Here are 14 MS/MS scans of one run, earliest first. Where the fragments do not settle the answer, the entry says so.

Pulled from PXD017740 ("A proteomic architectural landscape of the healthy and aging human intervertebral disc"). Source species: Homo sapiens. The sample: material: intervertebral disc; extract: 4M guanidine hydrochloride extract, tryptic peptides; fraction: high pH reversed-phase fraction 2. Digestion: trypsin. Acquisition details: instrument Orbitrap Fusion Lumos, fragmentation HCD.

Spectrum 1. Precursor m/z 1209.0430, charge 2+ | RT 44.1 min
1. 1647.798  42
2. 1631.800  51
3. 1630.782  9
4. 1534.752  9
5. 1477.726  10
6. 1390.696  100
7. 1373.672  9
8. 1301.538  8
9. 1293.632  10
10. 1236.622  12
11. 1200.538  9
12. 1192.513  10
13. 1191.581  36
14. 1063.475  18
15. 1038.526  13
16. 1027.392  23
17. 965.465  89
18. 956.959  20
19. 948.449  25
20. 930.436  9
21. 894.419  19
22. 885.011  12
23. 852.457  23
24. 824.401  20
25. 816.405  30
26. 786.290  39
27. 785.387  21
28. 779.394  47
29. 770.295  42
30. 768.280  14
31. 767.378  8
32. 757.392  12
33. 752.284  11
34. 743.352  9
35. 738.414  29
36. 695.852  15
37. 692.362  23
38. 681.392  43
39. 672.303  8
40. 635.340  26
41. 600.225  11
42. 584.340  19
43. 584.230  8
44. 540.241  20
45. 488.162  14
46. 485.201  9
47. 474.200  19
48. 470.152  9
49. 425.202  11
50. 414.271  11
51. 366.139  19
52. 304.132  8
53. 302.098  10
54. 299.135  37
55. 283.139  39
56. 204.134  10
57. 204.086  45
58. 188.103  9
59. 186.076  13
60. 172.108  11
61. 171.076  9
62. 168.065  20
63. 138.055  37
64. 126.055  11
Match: GEDGEPGQP(ox)GSPGPTGENGPP(ox)GPLGK (confidence 40%); GEDGEP(ox)GQPGSPGPTGENGPP(ox)GPLGK (confidence 30%)
Interpreted peaks (first sequence): 204.134 (y2+), 414.271 (y4+), 584.340 (y6+), 681.392 (y7+), 738.414 (y8+), 852.457 (y9+), 1038.526 (y11+), 1236.622 (y13+), 1293.632 (y14+), 1390.696 (y15+), 695.852 (y15++), 1477.726 (y16+), 1534.752 (y17+), 1647.798 (y18+), 824.401 (y18++), 965.465 (y21++), 302.098 (b3+), 488.162 (b5+), 770.295 (b8+), 1027.392 (b11+), 1373.672 (y15-NH3+), 1630.782 (y18-NH3+), 956.959 (y21-NH3++), 470.152 (b5-H2O+), 752.284 (b8-H2O+), 1200.538 (precursor-NH3++), 171.076 (int. P(ox)G), 283.139 (int. PGQ), 299.135 (int. GQP(ox)), 540.241 (int. PGQP(ox)GS)

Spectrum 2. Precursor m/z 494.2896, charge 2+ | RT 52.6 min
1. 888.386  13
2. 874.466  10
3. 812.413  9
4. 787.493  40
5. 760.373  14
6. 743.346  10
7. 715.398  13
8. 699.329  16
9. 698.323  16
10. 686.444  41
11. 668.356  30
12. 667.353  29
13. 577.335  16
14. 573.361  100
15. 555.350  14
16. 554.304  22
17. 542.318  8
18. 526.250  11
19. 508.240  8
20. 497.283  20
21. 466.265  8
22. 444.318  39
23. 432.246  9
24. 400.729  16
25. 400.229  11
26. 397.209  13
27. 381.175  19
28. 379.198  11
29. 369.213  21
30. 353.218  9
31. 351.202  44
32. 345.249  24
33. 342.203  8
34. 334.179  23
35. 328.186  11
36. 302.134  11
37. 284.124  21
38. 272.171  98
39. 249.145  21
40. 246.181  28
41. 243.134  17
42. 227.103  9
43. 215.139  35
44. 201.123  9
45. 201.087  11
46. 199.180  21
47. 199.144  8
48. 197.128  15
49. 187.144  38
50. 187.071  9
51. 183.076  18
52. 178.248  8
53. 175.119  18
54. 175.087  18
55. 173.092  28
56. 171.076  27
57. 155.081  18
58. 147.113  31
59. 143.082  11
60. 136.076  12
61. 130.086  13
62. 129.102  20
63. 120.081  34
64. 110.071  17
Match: EATLEVVVK (confidence 99%)
Explained intensity: 36%; Bond coverage: 7 of 8; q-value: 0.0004
Interpreted peaks: 147.113 (y1+), 246.181 (y2+), 345.249 (y3+), 444.318 (y4+), 573.361 (y5+), 686.444 (y6+), 787.493 (y7+), 201.087 (b2+), 302.134 (b3+), 129.102 (y1-H2O+), 130.086 (y1-NH3+), 555.350 (y5-H2O+), 183.076 (b2-H2O+), 284.124 (b3-H2O+), 397.209 (b4-H2O+), 526.250 (b5-H2O+), 173.092 (a2+), 328.186 (int. EVV), 342.203 (int. LEV)

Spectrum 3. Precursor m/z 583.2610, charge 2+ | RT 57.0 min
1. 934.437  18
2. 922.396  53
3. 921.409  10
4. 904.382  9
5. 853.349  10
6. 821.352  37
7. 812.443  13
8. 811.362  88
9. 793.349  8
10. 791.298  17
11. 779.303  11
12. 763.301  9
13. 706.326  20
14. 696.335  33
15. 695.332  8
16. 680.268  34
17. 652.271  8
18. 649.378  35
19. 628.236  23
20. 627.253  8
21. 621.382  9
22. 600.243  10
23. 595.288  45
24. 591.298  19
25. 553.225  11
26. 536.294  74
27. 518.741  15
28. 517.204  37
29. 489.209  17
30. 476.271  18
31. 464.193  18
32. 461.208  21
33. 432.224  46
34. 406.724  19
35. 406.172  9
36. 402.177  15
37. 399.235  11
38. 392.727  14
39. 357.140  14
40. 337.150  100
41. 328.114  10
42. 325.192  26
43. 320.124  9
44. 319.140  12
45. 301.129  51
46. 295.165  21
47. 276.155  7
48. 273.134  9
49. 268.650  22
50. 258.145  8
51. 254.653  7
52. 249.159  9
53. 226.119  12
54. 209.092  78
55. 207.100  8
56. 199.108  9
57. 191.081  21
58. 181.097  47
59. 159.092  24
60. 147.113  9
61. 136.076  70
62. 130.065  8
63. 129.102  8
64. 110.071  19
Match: EPQDTYHYL (confidence 99%)
Explained intensity: 53%; Bond coverage: 6 of 8; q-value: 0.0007
Interpreted peaks: 295.165 (y2+), 432.224 (y3+), 595.288 (y4+), 696.335 (y5+), 811.362 (y6+), 518.741 (y8++), 793.349 (y6-H2O+), 921.409 (y7-H2O+), 922.396 (y7-NH3+), 461.208 (y7-H2O++), 209.092 (b2-H2O+), 337.150 (b3-H2O+), 553.225 (b5-H2O+), 853.349 (b7-H2O+), 199.108 (a2+), 226.119 (int. PQ), 273.134 (int. YH-CO), 301.129 (int. YH), 402.177 (int. TYH), 464.193 (int. YHY), 517.204 (int. DTYH), 110.071 (immonium H), 136.076 (immonium Y)

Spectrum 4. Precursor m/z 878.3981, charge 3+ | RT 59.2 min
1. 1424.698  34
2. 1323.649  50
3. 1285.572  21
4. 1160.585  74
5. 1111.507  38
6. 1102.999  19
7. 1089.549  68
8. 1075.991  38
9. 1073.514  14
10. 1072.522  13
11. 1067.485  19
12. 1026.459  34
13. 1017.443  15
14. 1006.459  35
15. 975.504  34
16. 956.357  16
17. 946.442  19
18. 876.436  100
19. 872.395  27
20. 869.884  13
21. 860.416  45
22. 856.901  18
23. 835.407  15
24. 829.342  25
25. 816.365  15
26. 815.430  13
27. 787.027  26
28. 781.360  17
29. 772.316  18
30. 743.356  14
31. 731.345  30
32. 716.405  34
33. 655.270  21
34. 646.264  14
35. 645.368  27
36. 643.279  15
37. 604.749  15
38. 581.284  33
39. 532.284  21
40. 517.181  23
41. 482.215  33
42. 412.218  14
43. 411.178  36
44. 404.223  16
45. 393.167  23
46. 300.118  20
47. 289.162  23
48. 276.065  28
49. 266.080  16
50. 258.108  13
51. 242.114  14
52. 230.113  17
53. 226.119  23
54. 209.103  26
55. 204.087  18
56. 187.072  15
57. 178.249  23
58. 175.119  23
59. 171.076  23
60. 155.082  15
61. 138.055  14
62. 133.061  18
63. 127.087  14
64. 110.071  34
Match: WSHAVC(cam)GTDGHTYANVC(cam)ALQAASR as its M+1 isotope (confidence 99%)
Explained intensity: 63%; Bond coverage: 16 of 23; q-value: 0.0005
Interpreted peaks: 175.119 (y1+), 404.223 (y4+), 532.284 (y5+), 645.368 (y6+), 716.405 (y7+), 876.436 (y8+), 975.504 (y9+), 1089.549 (y10+), 1160.585 (y11+), 1323.649 (y12+), 1424.698 (y13+), 946.442 (y18++), 1026.459 (y19++), 1075.991 (y20++), 1111.507 (y21++), 787.027 (y22+++), 411.178 (b3+), 482.215 (b4+), 581.284 (b5+), 604.749 (b11++), 655.270 (b12++), 772.316 (b14++), 829.342 (b15++), 1072.522 (y10-NH3+), 1017.443 (y19-H2O++), 1067.485 (y20-NH3++), 1102.999 (y21-NH3++), 393.167 (b3-H2O+), 646.264 (b12-H2O++), 872.395 (precursor-NH3+++), 209.103 (int. HA), 230.113 (int. AAS), 110.071 (immonium H)

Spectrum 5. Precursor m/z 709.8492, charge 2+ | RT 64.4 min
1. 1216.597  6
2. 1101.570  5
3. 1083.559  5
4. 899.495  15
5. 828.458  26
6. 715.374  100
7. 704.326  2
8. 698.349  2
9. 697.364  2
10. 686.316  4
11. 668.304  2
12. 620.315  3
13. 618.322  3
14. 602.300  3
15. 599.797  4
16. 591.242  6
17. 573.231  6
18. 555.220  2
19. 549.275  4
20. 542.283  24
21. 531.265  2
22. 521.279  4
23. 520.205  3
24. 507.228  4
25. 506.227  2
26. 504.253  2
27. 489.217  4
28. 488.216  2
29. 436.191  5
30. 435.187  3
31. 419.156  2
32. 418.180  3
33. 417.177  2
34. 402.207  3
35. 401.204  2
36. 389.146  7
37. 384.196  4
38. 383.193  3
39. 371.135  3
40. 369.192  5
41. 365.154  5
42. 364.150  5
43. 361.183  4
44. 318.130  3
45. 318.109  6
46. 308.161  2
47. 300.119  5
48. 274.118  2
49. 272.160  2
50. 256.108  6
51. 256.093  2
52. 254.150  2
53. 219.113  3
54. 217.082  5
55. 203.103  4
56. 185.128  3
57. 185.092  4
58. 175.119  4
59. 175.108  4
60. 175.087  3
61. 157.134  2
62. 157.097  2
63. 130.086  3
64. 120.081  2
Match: TTDW(ox)ALPSAVGER (confidence 90%)
Explained intensity: 73%; Bond coverage: 8 of 12; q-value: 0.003
Interpreted peaks: 175.119 (y1+), 361.183 (y3+), 618.322 (y6+), 715.374 (y7+), 828.458 (y8+), 899.495 (y9+), 1101.570 (y10+), 1216.597 (y11+), 203.103 (b2+), 318.130 (b3+), 520.205 (b4+), 591.242 (b5+), 704.326 (b6+), 697.364 (y7-H2O+), 698.349 (y7-NH3+), 1083.559 (y10-H2O+), 542.283 (y10-H2O++), 599.797 (y11-H2O++), 185.092 (b2-H2O+), 300.119 (b3-H2O+), 573.231 (b5-H2O+), 686.316 (b6-H2O+), 175.108 (a2+), 157.097 (int. VG), 157.134 (int. AL-CO), 185.128 (int. AL), 217.082 (int. TD), 274.118 (int. W(ox)A), 318.109 (int. DW(ox)), 389.146 (int. DW(ox)A), 419.156 (int. TDW(ox))

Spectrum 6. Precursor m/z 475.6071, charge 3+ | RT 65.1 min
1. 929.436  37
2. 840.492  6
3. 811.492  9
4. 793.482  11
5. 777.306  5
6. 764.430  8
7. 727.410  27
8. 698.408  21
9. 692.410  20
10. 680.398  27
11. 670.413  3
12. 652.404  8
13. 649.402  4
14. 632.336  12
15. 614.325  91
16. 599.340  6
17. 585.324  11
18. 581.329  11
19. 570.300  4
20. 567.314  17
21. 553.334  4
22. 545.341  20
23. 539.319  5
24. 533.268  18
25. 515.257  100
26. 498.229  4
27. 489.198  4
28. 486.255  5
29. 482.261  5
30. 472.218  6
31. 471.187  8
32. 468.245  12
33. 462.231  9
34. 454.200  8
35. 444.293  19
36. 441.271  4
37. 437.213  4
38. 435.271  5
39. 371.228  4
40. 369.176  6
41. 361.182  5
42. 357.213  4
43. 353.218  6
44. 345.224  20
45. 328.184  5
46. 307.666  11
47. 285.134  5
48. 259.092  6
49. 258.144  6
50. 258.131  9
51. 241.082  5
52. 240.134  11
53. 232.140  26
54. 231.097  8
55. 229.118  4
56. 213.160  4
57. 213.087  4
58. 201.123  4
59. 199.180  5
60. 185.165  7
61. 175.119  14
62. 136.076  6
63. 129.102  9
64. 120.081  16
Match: no peptide assigned

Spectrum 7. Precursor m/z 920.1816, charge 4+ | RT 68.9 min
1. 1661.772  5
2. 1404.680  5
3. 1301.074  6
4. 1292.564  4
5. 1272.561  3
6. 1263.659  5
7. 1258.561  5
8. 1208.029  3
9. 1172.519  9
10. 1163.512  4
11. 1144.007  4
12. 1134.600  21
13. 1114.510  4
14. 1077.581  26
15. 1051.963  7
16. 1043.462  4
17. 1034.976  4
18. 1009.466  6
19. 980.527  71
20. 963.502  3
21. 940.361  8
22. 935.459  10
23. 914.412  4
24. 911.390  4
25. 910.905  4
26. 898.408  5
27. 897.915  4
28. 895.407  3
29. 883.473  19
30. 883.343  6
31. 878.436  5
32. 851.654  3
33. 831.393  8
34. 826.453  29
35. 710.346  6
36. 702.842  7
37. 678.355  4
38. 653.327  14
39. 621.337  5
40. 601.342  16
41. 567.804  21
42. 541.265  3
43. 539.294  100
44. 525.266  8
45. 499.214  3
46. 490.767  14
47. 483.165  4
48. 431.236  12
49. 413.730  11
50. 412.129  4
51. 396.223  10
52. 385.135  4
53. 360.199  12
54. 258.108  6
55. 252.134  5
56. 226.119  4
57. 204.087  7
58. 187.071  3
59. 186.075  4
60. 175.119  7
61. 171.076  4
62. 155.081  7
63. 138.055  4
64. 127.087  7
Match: none found

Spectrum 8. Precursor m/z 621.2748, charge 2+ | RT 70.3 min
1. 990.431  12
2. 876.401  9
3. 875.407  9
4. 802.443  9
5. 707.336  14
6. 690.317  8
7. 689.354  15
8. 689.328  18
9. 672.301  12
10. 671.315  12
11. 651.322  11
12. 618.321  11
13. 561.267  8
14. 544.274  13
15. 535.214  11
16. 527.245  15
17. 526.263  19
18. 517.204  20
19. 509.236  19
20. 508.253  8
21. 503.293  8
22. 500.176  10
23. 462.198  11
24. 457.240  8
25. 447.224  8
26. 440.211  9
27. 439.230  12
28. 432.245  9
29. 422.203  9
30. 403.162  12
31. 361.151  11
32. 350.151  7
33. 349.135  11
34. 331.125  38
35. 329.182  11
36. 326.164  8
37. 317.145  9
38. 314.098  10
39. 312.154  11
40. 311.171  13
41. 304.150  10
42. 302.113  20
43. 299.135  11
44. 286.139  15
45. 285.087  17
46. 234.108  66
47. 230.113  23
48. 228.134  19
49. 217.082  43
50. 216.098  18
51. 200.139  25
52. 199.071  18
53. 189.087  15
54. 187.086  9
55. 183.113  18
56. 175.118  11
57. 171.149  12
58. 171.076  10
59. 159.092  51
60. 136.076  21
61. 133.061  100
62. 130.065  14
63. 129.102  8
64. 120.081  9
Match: QVTQSYWDTN (confidence 99%)
Explained intensity: 64%; Bond coverage: 8 of 9; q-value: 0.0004
Interpreted peaks: 133.061 (y1+), 234.108 (y2+), 349.135 (y3+), 535.214 (y4+), 228.134 (b2+), 329.182 (b3+), 457.240 (b4+), 544.274 (b5+), 707.336 (b6+), 216.098 (y2-H2O+), 217.082 (y2-NH3+), 331.125 (y3-H2O+), 517.204 (y4-H2O+), 311.171 (b3-H2O+), 312.154 (b3-NH3+), 439.230 (b4-H2O+), 440.211 (b4-NH3+), 526.263 (b5-H2O+), 527.245 (b5-NH3+), 689.328 (b6-H2O+), 875.407 (b7-H2O+), 990.431 (b8-H2O+), 200.139 (a2+), 230.113 (int. TQ), 299.135 (int. TQS-H2O), 302.113 (int. WD), 317.145 (int. TQS), 350.151 (int. YW), 403.162 (int. WDT), 136.076 (immonium Y), 159.092 (immonium W)

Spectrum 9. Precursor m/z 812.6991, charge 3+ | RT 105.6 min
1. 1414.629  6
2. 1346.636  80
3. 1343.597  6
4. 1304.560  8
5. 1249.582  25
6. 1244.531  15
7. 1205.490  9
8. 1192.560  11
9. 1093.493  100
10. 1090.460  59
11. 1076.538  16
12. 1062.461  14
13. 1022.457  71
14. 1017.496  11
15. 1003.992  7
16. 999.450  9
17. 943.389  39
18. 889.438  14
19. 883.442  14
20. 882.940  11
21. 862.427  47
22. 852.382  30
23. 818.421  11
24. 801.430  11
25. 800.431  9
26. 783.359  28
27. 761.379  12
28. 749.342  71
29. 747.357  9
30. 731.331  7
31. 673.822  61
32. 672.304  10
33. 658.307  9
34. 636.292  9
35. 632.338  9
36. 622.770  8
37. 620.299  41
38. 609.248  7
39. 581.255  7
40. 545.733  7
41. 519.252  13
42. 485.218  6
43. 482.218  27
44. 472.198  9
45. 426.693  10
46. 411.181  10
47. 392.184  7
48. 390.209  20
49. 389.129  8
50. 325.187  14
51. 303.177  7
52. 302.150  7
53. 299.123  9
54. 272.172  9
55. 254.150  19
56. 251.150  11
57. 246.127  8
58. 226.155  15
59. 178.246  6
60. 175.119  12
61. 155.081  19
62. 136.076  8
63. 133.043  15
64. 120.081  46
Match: DSPDGPTDRFSREELEWQN(deam)R as its M+1 isotope (confidence 20%); DSPDGPTDRFSREELEWQ(deam)NR as its M+1 isotope (confidence 10%); EDEEGQEGQDSMSRAKANWLR (confidence 5%)
Interpreted peaks (first sequence): 175.119 (y1+), 120.081 (immonium F)

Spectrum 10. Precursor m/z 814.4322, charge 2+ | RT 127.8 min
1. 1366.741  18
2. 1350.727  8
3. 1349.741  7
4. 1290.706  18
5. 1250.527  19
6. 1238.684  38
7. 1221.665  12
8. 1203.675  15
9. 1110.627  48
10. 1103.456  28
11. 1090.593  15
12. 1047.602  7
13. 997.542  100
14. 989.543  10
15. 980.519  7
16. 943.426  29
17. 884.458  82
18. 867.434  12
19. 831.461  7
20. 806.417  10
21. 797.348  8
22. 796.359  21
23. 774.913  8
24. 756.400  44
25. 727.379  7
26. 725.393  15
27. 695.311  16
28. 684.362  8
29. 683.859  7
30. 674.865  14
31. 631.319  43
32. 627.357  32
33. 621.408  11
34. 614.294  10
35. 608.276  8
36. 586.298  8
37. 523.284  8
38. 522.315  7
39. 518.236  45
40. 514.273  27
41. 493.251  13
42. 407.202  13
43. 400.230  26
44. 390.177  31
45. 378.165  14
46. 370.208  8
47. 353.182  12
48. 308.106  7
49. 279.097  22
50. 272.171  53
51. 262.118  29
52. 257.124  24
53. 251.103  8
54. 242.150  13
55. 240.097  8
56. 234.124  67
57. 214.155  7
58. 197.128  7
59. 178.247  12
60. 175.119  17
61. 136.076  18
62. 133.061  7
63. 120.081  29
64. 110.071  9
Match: (cam)-GFQQLLQELNQPR (confidence 75%)
Interpreted peaks: 175.119 (y1+), 272.171 (y2+), 400.230 (y3+), 514.273 (y4+), 627.357 (y5+), 756.400 (y6+), 884.458 (y7+), 997.542 (y8+), 1110.627 (y9+), 1238.684 (y10+), 1366.741 (y11+), 262.118 (b2+), 390.177 (b3+), 518.236 (b4+), 631.319 (b5+), 867.434 (y7-NH3+), 980.519 (y8-NH3+), 1221.665 (y10-NH3+), 674.865 (y11-H2O++), 614.294 (b5-NH3+), 727.379 (b6-NH3+), 234.124 (a2+), 214.155 (int. QL-CO), 242.150 (int. QL), 257.124 (int. QQ), 370.208 (int. QQL), 120.081 (immonium F)

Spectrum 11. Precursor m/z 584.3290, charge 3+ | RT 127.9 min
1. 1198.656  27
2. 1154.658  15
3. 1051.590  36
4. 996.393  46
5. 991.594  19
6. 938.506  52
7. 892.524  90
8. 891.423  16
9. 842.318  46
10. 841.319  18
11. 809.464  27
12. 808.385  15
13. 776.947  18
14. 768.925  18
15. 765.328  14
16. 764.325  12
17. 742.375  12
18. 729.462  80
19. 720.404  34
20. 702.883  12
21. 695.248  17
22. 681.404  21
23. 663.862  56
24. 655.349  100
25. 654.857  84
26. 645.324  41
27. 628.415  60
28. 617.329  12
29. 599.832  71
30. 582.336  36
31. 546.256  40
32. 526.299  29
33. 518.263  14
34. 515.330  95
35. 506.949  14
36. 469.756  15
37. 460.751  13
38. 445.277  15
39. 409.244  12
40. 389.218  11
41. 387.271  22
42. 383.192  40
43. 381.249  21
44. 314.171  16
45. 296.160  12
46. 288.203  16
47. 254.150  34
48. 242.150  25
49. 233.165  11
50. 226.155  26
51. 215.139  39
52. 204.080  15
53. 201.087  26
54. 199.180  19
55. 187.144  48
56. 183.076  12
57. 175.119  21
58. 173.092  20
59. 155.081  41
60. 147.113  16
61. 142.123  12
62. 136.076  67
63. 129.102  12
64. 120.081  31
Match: LTPGVEYVYTIQVLR (confidence 99%)
Explained intensity: 40%; Bond coverage: 11 of 14; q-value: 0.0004
Interpreted peaks: 175.119 (y1+), 288.203 (y2+), 387.271 (y3+), 515.330 (y4+), 628.415 (y5+), 729.462 (y6+), 892.524 (y7+), 991.594 (y8+), 1154.658 (y9+), 720.404 (y12++), 768.925 (y13++), 215.139 (b2+), 742.375 (b7-H2O+), 187.144 (a2+), 254.150 (int. PGV), 383.192 (int. PGVE), 546.256 (int. PGVEY), 645.324 (int. PGVEYV), 136.076 (immonium Y)

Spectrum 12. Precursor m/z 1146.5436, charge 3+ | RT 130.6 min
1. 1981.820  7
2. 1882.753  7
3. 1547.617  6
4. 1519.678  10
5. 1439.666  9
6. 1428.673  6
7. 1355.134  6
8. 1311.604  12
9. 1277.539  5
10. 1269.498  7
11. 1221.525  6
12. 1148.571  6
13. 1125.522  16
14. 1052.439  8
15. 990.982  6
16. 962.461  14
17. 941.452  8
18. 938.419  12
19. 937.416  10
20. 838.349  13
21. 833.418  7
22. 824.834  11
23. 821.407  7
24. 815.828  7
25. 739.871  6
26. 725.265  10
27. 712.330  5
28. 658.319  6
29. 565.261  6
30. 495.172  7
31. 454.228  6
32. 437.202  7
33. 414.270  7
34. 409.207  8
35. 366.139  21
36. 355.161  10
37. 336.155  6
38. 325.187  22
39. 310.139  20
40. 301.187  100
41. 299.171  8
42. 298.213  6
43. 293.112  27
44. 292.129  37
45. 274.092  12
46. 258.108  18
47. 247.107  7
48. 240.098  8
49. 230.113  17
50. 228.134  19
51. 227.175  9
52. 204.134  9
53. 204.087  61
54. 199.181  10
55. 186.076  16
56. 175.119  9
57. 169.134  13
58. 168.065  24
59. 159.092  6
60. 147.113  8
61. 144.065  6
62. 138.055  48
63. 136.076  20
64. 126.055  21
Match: QEPVQFGEIGGHTQIN(deam)YVQWYEC(cam)GTTIPGK (confidence 65%); QEPVQFGEIGGHTQ(deam)INYVQWYEC(cam)GTTIPGK (confidence 20%)
Interpreted peaks (first sequence): 147.113 (y1+), 204.134 (y2+), 301.187 (y3+), 414.270 (y4+), 833.418 (y8+), 962.461 (y9+), 1125.522 (y10+), 1311.604 (y11+), 1439.666 (y12+), 1355.134 (y24++), 1428.673 (y25++), 258.108 (b2+), 355.161 (b3+), 454.228 (b4+), 240.098 (b2-H2O+), 437.202 (b4-NH3+), 565.261 (b5-NH3+), 712.330 (b6-NH3+), 990.982 (b18-H2O++), 230.113 (a2+), 228.134 (int. IGG), 325.187 (int. PVQ), 658.319 (int. PVQFGE), 136.076 (immonium Y), 159.092 (immonium W)

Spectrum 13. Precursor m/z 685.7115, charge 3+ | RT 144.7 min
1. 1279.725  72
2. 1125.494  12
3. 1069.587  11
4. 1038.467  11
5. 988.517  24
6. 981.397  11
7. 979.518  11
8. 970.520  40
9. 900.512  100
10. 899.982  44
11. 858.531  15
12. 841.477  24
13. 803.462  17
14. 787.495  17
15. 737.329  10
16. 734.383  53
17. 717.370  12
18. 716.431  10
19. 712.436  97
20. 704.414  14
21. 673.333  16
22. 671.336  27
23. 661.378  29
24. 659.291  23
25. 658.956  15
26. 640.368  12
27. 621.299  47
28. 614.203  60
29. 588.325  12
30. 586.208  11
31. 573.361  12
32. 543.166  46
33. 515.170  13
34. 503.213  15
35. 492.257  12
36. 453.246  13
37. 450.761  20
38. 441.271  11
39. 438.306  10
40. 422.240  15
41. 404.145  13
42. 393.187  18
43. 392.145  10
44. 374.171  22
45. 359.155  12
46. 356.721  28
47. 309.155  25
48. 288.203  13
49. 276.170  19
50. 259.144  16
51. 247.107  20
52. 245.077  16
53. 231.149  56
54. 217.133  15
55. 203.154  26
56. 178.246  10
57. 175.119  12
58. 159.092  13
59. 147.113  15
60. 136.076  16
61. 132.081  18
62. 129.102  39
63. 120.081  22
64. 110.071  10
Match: (fo)-NHLVEIPPNLPSSLVELR (confidence 80%)
Interpreted peaks: 175.119 (y1+), 288.203 (y2+), 716.431 (y6+), 803.462 (y7+), 900.512 (y8+), 450.761 (y8++), 661.378 (y12++), 393.187 (b3+), 492.257 (b4+), 621.299 (b5+), 734.383 (b6+), 309.155 (int. PPN), 422.240 (int. IPPN), 110.071 (immonium H)

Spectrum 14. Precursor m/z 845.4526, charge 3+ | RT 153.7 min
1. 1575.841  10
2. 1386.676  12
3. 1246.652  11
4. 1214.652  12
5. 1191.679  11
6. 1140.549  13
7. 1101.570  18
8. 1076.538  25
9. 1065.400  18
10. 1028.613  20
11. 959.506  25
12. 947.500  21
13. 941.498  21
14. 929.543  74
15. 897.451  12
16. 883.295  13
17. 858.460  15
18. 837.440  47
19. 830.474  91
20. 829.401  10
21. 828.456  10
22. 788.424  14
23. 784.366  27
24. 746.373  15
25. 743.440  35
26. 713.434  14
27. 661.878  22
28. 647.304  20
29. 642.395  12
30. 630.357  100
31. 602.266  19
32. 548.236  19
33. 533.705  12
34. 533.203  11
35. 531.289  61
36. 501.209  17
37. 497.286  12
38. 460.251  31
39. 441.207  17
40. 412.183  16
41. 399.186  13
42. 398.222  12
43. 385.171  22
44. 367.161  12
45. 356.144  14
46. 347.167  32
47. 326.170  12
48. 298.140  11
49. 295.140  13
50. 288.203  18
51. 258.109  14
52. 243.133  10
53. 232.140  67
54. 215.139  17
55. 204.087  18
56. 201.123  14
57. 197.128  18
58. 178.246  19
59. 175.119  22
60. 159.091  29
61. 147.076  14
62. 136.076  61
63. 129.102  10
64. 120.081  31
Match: N(deam)SITLTNLTPGTEYVVSIVALN(deam)GR (confidence 90%); NSITLTN(deam)LTPGTEYVVSIVALN(deam)GR (confidence 5%)
Explained intensity: 56%; Bond coverage: 13 of 23
Interpreted peaks (first sequence): 175.119 (y1+), 232.140 (y2+), 347.167 (y3+), 460.251 (y4+), 531.289 (y5+), 630.357 (y6+), 743.440 (y7+), 830.474 (y8+), 929.543 (y9+), 1028.613 (y10+), 1191.679 (y11+), 1575.841 (y15+), 788.424 (y15++), 858.460 (b8+), 959.506 (b9+), 298.140 (b3-H2O+), 399.186 (b4-H2O+), 941.498 (b9-H2O+), 197.128 (int. IT-H2O), 201.123 (int. SI), 215.139 (int. IT), 385.171 (int. PGTE), 548.236 (int. PGTEY), 647.304 (int. PGTEYV), 136.076 (immonium Y)